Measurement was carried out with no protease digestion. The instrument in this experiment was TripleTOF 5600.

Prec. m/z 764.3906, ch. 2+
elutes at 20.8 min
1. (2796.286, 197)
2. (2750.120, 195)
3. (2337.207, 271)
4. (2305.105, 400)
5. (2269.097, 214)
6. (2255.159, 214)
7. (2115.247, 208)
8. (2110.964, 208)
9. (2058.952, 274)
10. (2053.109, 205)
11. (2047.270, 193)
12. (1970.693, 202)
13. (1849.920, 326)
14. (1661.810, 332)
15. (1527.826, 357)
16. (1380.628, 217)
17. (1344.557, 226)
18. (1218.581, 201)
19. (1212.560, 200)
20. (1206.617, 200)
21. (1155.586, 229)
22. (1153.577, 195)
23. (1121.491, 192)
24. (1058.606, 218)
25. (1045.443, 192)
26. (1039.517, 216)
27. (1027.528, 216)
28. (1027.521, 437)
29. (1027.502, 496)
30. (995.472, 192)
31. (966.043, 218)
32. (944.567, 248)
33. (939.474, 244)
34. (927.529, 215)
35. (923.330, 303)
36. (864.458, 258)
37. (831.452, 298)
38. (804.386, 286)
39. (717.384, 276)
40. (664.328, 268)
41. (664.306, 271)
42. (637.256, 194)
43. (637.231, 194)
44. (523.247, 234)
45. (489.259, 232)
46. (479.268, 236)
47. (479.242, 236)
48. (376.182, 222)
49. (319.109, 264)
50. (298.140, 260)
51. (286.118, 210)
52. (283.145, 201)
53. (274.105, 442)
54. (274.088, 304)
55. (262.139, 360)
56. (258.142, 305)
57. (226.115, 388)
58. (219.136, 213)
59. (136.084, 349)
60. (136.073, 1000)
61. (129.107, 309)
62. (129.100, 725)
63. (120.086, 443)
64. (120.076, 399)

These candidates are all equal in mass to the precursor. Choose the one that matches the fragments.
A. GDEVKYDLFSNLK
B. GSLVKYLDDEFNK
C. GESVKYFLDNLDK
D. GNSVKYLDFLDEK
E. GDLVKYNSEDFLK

Best fit: C

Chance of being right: 0.99
What each peak is: 129.100 [y1-H2O], 136.073 [immonium Y], 262.139 [y2], 274.105 [b3], 376.182 [internal FLD], 489.259 [y4], 664.328 [b6], 717.384 [y6], 864.458 [y7], 1027.502 [y8], 1039.517 [b9], 1153.577 [b10], 1155.586 [y9]